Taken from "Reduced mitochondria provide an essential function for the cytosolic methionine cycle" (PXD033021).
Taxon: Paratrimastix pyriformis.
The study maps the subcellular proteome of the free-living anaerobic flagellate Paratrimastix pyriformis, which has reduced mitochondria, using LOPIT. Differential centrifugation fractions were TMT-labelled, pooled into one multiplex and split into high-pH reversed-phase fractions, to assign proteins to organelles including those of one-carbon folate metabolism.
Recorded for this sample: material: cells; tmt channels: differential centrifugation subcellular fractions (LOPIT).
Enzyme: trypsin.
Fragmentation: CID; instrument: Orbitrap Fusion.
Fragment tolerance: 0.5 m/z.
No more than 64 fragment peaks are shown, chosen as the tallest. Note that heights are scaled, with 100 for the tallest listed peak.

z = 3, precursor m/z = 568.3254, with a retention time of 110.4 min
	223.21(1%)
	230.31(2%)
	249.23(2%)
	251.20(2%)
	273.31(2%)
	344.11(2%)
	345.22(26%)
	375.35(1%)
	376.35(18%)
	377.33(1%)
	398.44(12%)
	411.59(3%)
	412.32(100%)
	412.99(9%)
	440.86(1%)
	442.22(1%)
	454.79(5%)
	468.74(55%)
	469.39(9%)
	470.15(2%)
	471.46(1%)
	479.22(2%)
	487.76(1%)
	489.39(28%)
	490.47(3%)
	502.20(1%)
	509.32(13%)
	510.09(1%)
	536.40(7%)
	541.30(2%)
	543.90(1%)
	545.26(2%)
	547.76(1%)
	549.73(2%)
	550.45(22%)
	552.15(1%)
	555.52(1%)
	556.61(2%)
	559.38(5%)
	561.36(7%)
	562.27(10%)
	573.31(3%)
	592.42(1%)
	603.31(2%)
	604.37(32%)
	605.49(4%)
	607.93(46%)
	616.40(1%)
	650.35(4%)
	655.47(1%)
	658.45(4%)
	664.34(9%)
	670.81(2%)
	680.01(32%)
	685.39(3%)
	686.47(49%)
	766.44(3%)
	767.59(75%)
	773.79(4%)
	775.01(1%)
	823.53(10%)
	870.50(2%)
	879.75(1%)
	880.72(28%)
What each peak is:
ion	m/z
y1 +K(+229.16)	376.35
y2 +L	489.39
y3 +D	604.37
y4 +Y	767.59
y5 +L	880.72
y6²⁺ +H	509.32
y9²⁺ +PML	680.01
b1 +(+229.16)-D	345.22
b3 +PM	573.31
b4 +L	686.47
b5 +H	823.53
b5²⁺	412.32
b6²⁺ +L	468.74
b7²⁺ +Y	550.45
b8²⁺ +D	607.93
b9²⁺ +L	664.34
a4	658.45
y1+i	377.33
y2+i	490.47
y3+i	605.49
Ranked matches:
- (+229.16)-DPMLHLYDLK(+229.16): secure
Calculated mass: 1701.9530 Da; Error: +0.8 ppm; Explained intensity: 81%; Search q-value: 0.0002; Species: Paratrimastix pyriformis; Neutral mass: 1701.954 Da; Residues the ladder does not order: P2-M3